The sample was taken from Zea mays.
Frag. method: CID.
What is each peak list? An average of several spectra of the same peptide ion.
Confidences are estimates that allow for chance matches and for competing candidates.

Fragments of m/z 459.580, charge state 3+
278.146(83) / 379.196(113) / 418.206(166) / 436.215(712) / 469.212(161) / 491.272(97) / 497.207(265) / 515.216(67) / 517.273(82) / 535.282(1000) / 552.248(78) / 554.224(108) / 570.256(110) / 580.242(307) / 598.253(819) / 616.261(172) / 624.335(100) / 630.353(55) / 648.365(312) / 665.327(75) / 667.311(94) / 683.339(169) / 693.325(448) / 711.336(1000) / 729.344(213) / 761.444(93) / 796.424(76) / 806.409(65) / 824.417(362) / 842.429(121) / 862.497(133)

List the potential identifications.
ETFHTLIVGTMK 0.99

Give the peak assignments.
535.282 [y5] | 711.336 [b6-H2O] | 598.253 [b5-H2O] | 436.215 [y4] | 824.417 [b7-H2O] | 648.365 [y6] | 497.207 [b4-H2O] | 729.344 [b6] | 616.261 [b5] | 418.206 [y4-H2O] | 862.497 [y8] | 842.429 [b7] | 379.196 [y3] | 624.335 [y11++] | 491.272 [y9-H2O++] | 761.444 [y7] | 278.146 [y2] | 517.273 [y5-H2O] | 515.216 [b4] | 630.353 [y6-H2O]

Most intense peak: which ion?
At m/z 535.282: y5, corresponding to the last 5 residues (VGTMK), charge 1+.

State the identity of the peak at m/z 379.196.
mz=379.196; ion=y3; description=the last 3 residues (TMK), charge 1+